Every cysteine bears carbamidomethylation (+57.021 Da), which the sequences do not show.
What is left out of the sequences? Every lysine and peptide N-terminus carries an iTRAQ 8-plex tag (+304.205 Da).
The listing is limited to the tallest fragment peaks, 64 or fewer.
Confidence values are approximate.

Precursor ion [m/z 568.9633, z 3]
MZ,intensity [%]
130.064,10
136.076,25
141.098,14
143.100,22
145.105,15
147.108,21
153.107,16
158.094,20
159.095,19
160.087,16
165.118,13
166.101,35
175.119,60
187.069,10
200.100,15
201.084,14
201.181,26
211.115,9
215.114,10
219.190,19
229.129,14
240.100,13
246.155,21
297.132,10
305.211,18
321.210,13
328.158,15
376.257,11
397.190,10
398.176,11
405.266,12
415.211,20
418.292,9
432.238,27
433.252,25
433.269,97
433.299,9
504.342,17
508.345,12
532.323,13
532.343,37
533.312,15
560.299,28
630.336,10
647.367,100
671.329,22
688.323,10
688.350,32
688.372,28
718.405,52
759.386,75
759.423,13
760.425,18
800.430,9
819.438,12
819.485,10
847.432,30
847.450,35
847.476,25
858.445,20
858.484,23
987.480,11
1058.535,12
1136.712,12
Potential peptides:
1. QVDAEVAQQWAR [0.90]
Monoisotopic mass: 1703.8898 Da; Precursor error: -12.7 ppm; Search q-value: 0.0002; Observed mass: 1703.868 Da; Stretches of unproven order: none
Marked peaks:
- 158.094: y1-NH3
- 175.119: y1
- 229.129: y2-NH3
- 246.155: y2
- 305.211: cleaved tag
- 415.211: y3-NH3
- 432.238: y3
- 433.269: b1
- 504.342: a2
- 532.343: b2
- 560.299: y4
- 630.336: b3-NH3
- 647.367: b3
- 671.329: y5-NH3
- 688.350: y5
- 718.405: b4
- 759.386: y6
- 847.450: b5
- 858.445: y7
- 1058.535: y9

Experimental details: The sample derives from Felis catus. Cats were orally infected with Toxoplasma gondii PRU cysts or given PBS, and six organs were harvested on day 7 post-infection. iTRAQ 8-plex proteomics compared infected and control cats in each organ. Conditions of this sample: time: 7 days post-infection. The enzyme used for digestion was trypsin. The mass spectrometer used for acquisition was TripleTOF 5600.